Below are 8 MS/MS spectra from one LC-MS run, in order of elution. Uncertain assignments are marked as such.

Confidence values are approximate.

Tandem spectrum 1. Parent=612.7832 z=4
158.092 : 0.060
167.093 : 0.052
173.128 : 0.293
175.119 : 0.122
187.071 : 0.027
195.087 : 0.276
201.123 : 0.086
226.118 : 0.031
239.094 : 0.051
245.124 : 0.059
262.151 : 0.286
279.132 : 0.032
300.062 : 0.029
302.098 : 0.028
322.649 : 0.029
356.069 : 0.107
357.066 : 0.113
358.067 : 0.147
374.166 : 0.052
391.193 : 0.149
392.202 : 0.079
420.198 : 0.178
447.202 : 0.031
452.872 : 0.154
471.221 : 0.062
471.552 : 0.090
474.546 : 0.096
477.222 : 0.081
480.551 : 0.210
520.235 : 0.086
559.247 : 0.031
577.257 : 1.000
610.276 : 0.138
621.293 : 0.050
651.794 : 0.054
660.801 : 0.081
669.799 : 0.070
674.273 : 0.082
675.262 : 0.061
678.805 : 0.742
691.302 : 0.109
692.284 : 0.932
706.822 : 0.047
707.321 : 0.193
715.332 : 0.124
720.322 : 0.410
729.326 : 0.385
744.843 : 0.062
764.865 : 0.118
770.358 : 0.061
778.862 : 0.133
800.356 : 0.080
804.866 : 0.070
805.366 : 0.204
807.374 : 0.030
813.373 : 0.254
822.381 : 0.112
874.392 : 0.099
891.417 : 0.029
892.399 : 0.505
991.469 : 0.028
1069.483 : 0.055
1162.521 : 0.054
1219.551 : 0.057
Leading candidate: HGPQHSTRPENDTVSLN[Deamidated]GEESR, near certain, 99%
PTMs: deamidation on N17
Formula: C98H154N34O40
Share of listed intensity explained: 75%
Measured neutral mass: 2447.104 Da
Peak labels: 158.092 y1-17; 167.093 a2; 173.128 internal-TV-28; 175.119 y1; 187.071 internal-GE; 195.087 b2; 201.123 internal-TV; 226.118 internal-PQ; 245.124 y2-17; 262.151 y2; 279.132 b5^2; 302.098 internal-N[Deamidated]GE; 322.649 b6^2; 374.166 y3-17; 391.193 y3; 392.202 a4; 420.198 b4; 452.872 b12^3; 520.235 y4; 559.247 y5-18; 577.257 y5; 621.293 b11^2; 669.799 b12-18^2; 674.273 y6-18; 675.262 y6-17; 678.805 b12^2; 692.284 y6; 720.322 b13-18^2; 729.326 b13^2; 778.862 b14^2; 805.366 y7; 813.373 b15-18^2; 822.381 b15^2; 874.392 y8-18; 892.399 y8; 991.469 y9

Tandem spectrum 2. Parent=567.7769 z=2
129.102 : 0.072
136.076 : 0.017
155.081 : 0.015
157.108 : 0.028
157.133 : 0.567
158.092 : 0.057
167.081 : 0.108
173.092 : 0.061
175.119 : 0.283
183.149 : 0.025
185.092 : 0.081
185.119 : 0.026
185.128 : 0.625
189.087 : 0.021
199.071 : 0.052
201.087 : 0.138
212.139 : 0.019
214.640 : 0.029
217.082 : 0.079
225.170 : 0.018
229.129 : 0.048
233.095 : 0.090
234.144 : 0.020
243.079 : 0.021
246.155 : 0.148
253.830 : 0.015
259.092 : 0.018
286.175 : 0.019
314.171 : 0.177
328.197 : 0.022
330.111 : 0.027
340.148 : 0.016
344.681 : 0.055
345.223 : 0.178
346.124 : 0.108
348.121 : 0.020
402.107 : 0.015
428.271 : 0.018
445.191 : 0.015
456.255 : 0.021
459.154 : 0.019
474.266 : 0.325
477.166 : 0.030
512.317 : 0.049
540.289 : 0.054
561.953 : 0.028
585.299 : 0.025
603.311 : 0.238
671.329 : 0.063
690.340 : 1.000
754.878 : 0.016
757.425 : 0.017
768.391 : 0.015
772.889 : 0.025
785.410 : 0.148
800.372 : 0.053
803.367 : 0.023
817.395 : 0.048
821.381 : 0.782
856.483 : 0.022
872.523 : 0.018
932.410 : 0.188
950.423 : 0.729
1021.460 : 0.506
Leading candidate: unknown
Measured neutral mass: 1133.539 Da

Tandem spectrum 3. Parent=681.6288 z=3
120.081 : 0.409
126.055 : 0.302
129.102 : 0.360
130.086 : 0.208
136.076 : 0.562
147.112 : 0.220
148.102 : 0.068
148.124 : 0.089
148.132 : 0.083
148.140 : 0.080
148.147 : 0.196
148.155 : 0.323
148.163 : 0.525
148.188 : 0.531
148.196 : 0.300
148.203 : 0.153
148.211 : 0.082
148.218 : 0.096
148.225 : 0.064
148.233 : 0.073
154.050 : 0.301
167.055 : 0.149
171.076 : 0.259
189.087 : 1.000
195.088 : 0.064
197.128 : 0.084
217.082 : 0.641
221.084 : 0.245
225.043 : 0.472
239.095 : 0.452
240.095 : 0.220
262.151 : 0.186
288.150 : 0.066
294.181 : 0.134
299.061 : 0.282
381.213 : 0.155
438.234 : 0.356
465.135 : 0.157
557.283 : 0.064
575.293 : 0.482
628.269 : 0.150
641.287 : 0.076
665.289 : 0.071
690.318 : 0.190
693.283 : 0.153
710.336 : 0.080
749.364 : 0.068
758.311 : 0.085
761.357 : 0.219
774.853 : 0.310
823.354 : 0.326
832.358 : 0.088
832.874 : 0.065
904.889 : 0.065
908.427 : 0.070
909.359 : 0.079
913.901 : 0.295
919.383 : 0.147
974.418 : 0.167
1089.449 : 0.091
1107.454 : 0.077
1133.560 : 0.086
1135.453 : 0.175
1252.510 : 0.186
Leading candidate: no reliable match
Measured neutral mass: 2041.865 Da

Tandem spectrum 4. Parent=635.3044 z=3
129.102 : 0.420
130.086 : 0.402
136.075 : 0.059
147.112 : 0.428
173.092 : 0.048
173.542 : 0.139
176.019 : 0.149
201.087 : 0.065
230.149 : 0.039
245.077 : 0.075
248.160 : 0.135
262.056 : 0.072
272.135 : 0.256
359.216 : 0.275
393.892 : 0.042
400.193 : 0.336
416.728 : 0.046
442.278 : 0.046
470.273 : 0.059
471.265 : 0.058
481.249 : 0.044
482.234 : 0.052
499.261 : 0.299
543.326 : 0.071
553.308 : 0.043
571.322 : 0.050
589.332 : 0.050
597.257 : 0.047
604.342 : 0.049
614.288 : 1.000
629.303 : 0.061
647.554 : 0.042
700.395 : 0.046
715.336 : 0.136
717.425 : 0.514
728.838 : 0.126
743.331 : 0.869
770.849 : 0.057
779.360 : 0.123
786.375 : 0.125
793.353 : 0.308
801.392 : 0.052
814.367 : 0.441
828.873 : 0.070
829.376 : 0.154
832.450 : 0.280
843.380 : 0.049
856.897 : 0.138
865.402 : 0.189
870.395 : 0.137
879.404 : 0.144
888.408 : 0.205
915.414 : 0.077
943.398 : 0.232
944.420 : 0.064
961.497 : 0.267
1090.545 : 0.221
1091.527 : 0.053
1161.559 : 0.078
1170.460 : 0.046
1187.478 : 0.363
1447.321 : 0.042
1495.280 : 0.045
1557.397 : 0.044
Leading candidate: unidentified
Measured neutral mass: 1902.891 Da

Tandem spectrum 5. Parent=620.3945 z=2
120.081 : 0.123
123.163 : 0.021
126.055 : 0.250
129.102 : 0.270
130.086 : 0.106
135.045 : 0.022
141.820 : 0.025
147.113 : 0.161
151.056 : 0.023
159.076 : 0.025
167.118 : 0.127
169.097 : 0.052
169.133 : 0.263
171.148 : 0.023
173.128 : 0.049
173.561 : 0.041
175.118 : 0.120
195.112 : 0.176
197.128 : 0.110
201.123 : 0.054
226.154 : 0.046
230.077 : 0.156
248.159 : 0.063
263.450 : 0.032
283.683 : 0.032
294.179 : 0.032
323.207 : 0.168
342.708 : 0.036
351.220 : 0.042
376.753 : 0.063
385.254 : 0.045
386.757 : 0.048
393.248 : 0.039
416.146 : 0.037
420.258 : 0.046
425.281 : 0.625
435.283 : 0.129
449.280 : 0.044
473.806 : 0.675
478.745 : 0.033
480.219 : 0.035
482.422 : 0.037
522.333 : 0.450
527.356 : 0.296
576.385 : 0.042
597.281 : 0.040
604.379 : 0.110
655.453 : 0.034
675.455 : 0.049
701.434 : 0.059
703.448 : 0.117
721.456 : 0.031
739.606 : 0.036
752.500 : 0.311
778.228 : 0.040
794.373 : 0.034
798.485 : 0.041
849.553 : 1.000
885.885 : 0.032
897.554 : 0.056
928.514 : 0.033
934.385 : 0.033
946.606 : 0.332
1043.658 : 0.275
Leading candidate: PVPPPPKPAIVK, near certain, 99%
PTMs: none
Formula: C61H102N14O13
Share of listed intensity explained: 72%
Measured neutral mass: 1238.774 Da
Specificity: one end was not made by the enzyme
Peak labels: 129.102 y1-18; 130.086 y1-17; 147.113 y1; 167.118 internal-PP-28; 169.097 internal-PA; 169.133 a2; 195.112 internal-PP; 197.128 b2; 226.154 internal-PK; 294.179 b3; 323.207 internal-PPK; 376.753 y7^2; 420.258 internal-PPPK; 425.281 y8^2; 473.806 y9^2; 522.333 y10^2; 527.356 y5; 604.379 internal-PPKPAI; 655.453 y6; 752.500 y7; 849.553 y8; 946.606 y9; 1043.658 y10

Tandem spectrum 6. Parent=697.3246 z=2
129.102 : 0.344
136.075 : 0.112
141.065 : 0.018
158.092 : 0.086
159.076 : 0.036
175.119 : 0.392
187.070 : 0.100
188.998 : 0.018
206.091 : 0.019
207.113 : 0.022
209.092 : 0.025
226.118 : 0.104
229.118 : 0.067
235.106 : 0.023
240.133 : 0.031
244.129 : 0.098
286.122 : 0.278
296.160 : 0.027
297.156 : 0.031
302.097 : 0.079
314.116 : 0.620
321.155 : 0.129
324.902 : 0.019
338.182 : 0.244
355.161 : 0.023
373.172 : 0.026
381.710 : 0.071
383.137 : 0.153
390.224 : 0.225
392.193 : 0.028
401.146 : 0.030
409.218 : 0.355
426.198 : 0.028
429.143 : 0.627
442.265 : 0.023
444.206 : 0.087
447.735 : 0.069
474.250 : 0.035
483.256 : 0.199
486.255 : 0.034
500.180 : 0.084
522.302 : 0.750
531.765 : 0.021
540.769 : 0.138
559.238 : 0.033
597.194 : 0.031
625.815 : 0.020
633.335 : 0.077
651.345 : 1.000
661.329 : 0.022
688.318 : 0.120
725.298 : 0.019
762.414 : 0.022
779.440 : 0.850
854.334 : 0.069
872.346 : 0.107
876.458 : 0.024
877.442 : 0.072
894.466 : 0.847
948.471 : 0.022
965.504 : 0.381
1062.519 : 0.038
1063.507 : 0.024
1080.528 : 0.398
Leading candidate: C[Pyro-carbamidomethyl]GLDADKELAYR, very likely, 90%
PTMs: cyclised carbamidomethylation on C1
Share of listed intensity explained: 91%
Measured neutral mass: 1392.635 Da
Peak labels: 136.075 imm. Y; 158.092 y1-17; 159.076 internal-DA-28; 175.119 y1; 187.070 internal-DA; 207.113 internal-AY-28; 229.118 internal-LD; 235.106 internal-AY; 244.129 internal-DK; 286.122 a3; 302.097 internal-DAD; 314.116 b3; 321.155 y2-17; 338.182 y2; 355.161 internal-DKE-18; 373.172 internal-DKE; 381.710 y6-17^2; 390.224 y6^2; 392.193 y3-17; 401.146 a4; 409.218 y3; 429.143 b4; 442.265 internal-KELA; 444.206 internal-ADKE; 447.735 y7^2; 474.250 y8-18^2; 483.256 y8^2; 486.255 internal-DKEL; 500.180 b5; 522.302 y4; 531.765 y9-18^2; 540.769 y9^2; 597.194 b6-18; 625.815 y11^2; 633.335 y5-18; 651.345 y5; 688.318 p-18^2; 762.414 y6-17; 779.440 y6; 854.334 b8-18; 872.346 b8; 876.458 y7-18; 877.442 y7-17; 894.466 y7; 948.471 y8-17; 965.504 y8; 1062.519 y9-18; 1063.507 y9-17; 1080.528 y9

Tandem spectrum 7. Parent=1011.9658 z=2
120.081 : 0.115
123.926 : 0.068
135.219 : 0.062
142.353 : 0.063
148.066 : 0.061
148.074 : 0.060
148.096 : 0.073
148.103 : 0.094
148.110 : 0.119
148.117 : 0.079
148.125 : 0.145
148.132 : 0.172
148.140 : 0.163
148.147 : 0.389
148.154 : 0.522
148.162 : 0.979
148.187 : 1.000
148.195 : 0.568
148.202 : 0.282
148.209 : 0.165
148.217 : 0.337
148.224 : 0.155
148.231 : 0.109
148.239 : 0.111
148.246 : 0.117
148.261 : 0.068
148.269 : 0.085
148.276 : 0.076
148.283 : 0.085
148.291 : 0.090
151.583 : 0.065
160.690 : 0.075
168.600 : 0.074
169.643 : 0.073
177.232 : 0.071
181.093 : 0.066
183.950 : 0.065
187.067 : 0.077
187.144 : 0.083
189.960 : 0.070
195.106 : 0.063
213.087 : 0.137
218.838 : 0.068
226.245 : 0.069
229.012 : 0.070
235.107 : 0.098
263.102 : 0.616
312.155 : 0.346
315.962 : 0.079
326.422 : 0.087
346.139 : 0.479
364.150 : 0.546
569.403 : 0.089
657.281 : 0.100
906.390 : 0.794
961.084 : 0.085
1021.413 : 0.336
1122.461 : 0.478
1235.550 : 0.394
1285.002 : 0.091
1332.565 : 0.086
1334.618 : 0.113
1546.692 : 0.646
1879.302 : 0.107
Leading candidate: FDTIPDVLTN[Deamidated]GGGETEGGSR, very likely, 90%
PTMs: deamidation on N10
Formula: C84H131N23O35
Share of listed intensity explained: 38%
Measured neutral mass: 2021.917 Da
Peak labels: 120.081 imm. F; 235.107 a2; 263.102 b2; 312.155 internal-PDV; 346.139 b3-18; 364.150 b3; 906.390 y10; 1021.413 y11; 1122.461 y12; 1235.550 y13; 1334.618 y14; 1546.692 y16

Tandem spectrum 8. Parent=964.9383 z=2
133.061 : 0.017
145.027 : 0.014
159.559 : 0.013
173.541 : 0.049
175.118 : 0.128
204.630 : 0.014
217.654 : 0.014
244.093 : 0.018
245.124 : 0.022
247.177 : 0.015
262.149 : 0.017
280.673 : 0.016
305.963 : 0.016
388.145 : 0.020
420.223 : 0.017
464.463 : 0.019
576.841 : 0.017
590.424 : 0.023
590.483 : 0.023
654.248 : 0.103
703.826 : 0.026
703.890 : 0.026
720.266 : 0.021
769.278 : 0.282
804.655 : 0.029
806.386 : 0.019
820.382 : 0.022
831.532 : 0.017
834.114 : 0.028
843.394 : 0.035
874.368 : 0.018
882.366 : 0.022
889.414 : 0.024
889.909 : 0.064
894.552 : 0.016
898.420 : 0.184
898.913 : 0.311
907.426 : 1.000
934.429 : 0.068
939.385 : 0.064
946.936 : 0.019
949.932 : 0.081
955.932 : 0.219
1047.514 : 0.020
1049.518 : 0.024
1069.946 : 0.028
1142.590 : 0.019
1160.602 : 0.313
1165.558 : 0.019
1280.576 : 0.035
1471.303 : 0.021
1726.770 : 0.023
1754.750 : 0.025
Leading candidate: DQGSMLDLIGGGSQQSASR with a sodium ion in place of a proton (+21.982 Da) (unlocalised), very likely, 90%
Measured neutral mass: 1927.862 Da
Peak labels: 175.118 y1; 244.093 b2; 245.124 y2-17; 262.149 y2; 388.145 b4; 420.223 y4; 769.278 b7; 806.386 y16-17^2; 820.382 y8; 843.394 y17^2; 882.366 b8; 898.420 y18-18^2; 898.913 y18-17^2; 907.426 y18^2; 934.429 y10; 955.932 p-18^2; 1047.514 y11; 1142.590 y12-18; 1160.602 y12; 1280.576 y13-17; 1726.770 a18; 1754.750 b18

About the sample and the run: The proteins underwent trypsin digestion. Instrument: Orbitrap Fusion.